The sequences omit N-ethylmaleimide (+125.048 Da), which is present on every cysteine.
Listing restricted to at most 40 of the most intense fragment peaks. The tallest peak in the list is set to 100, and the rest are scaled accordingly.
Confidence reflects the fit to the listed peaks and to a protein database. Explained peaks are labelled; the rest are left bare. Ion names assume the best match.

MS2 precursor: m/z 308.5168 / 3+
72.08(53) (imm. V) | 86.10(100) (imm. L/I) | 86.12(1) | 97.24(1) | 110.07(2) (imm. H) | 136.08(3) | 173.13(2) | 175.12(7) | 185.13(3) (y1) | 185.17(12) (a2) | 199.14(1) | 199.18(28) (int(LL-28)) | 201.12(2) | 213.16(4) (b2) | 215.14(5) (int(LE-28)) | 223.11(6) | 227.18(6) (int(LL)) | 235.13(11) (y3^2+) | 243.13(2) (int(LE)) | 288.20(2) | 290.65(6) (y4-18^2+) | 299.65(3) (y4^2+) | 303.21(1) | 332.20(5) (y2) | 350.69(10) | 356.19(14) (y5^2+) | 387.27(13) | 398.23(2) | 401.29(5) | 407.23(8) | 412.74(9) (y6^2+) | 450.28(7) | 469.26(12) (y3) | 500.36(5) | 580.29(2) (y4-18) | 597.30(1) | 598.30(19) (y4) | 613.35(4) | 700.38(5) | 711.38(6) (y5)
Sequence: VLLEHFR(+10) (prob. 99%)
Modified residues: a heavy SILAC label on R7
Calculated monoisotopic mass: 922.5264 Da
Explained intensity: 77%
Bonds covered: 6 of 6
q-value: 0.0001
Precursor neutral mass: 922.529 Da
Stretches of unproven order: none

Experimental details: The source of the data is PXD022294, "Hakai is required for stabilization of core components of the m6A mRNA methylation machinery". The sample was sourced from Drosophila melanogaster. Proteins were cut into peptides with trypsin. The instrument in this experiment was Q Exactive Plus; ions were fragmented by HCD.